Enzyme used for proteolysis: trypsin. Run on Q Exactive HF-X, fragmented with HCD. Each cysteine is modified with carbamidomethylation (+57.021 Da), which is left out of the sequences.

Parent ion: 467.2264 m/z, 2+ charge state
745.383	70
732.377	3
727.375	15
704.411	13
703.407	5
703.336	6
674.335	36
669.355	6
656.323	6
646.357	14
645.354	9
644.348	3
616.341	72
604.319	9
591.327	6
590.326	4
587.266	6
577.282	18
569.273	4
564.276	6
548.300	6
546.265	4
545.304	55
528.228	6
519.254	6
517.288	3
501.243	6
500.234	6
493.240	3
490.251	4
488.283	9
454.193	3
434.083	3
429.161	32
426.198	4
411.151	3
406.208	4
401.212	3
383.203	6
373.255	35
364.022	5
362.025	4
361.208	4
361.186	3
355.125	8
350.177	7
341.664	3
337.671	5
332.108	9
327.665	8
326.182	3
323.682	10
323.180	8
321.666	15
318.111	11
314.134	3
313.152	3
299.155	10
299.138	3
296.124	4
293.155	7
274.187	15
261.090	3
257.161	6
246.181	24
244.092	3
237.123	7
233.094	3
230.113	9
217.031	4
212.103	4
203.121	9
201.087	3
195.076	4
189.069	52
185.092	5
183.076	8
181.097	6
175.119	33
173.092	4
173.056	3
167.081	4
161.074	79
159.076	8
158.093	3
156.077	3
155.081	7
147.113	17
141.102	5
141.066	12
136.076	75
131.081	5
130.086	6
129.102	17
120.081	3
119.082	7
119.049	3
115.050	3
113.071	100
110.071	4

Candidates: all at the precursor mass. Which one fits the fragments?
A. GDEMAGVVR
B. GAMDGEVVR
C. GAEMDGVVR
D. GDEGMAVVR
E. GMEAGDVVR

It is E, GMEAGDVVR.

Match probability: 99%
Peak assignments: y1-NH3 (158.093); a2 (161.074); y1 (175.119); b2 (189.069); internal AGD (244.092); y2-NH3 (257.161); y2 (274.187); b3 (318.111); y3 (373.255); y4 (488.283); y5 (545.304); y6 (616.341); y7-H2O (727.375); y7 (745.383)